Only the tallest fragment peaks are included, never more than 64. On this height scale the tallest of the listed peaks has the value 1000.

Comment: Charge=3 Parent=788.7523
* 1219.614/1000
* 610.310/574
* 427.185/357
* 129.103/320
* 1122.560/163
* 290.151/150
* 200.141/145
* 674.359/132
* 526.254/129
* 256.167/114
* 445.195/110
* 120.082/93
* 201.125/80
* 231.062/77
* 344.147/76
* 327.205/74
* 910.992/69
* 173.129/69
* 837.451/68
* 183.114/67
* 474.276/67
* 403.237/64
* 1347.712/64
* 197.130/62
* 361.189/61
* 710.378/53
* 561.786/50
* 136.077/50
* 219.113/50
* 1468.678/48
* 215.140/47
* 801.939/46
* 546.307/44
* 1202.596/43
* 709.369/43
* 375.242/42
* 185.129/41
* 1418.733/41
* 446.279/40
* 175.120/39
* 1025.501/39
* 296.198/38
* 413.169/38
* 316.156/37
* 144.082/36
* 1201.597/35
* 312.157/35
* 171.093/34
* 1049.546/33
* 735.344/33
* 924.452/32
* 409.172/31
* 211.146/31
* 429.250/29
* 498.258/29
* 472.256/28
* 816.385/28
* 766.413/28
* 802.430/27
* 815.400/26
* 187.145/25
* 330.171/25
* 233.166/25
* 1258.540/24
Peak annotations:
mz,ion
175.120,y1
546.307,y5
709.369,y6
924.452,y8
1025.501,y9
1122.560,y10
561.786,y10²⁺
1219.614,y11
610.310,y11²⁺
1347.712,y12
674.359,y12²⁺
1418.733,y13
766.413,y14²⁺
801.939,y15²⁺
837.451,y16²⁺
910.992,y17²⁺
231.062,b2
344.147,b3
445.195,b4
1201.597,y11-H2O
1202.596,y11-NH3
427.185,b4-H2O
526.254,b5-H2O
815.400,b8-H2O
316.156,a3
173.129,int. TV-CO
183.114,int. TV-H2O
185.129,int. AL
187.145,int. IT-CO
197.130,int. IT-H2O
200.141,int. AK
201.125,int. TV
215.140,int. IT
219.113,int. FA
256.167,int. AAL
290.151,int. FAA
327.205,int. AALA
403.237,int. FAAL
120.082,F immonium
136.077,Y immonium
Candidate: DDITVFAALAKPPTSQYVNASR, very strong
Mods: none
Chemical formula: C105H166N28O34
Calculated monoisotopic mass: 2363.2121 Da
Bonds covered: 16 of 21
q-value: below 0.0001
Measured neutral mass: 2363.235 Da

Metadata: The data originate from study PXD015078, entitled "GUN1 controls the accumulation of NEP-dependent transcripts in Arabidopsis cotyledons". Species of origin: Arabidopsis thaliana. Recorded for this sample: strain: Col-0; genotype: wild type; material: seedlings (cotyledons); treatment: lincomycin; time: 6 days after sowing; extract: soluble protein fraction. For digestion, trypsin was used. MS/MS acquired on Q Exactive.